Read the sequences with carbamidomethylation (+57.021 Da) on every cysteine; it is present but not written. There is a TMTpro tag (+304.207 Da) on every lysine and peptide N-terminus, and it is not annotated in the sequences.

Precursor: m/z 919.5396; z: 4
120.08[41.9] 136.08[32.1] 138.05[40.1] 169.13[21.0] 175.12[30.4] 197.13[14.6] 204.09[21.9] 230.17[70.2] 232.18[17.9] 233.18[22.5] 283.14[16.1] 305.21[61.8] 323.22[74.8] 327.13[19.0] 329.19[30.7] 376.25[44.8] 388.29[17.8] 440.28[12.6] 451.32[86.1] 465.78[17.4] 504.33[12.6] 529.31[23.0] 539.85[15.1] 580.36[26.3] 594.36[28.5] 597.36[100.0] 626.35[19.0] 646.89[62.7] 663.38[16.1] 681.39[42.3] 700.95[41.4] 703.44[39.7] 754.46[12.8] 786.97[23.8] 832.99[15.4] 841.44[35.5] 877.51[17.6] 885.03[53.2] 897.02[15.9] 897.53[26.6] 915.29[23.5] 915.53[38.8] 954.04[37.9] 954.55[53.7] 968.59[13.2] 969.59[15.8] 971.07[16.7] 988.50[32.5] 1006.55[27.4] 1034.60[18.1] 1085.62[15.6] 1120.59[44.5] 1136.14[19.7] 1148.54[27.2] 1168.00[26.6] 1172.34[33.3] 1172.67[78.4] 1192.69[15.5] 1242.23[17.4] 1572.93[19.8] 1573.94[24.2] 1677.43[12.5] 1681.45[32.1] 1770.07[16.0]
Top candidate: AAQKADVLTTGAGNPVGDKLNVITVGPR
Estimated confidence: 99%
Modified residues: only the fixed ones
Elemental formula: C143[13C]21H279N39[15N]6O48
Monoisotopic mass: 3674.1301 Da
Mass error: -0.2 ppm
Bonds covered: 16 of 27
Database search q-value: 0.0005
Source protein: Catalase (CAT, P04040)
Protein positions: 20-47
Organism: Homo sapiens
Order taken from the database: A2-K4, A12-G13, P15-V16, G17-D18, L20-I23, T24-V25, G26-P27
Identified fragments:
175.12  y1
305.21  cleaved tag
329.19  y3
376.25  b1
504.33  b4^2
529.31  y5
539.85  b5^2
597.36  b6^2
646.89  b7^2
700.95  y10^2
703.44  b8^2
786.97  y12^2
832.99  b11^2
885.03  y14^2
897.02  b13^2
897.53  b13^2 13C
915.29  prec-17^4
915.53  prec-17^4 13C
954.04  b14^2
954.55  b14^2 13C
968.59  y9
969.59  y9 13C
1034.60  y18^2
1572.93  y12
1573.94  y12 13C

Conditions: Sampled organism(s): Homo sapiens. Enzymatic digestion was performed using trypsin. Tandem mass spectra were obtained on Orbitrap Exploris 480 by means of HCD fragmentation.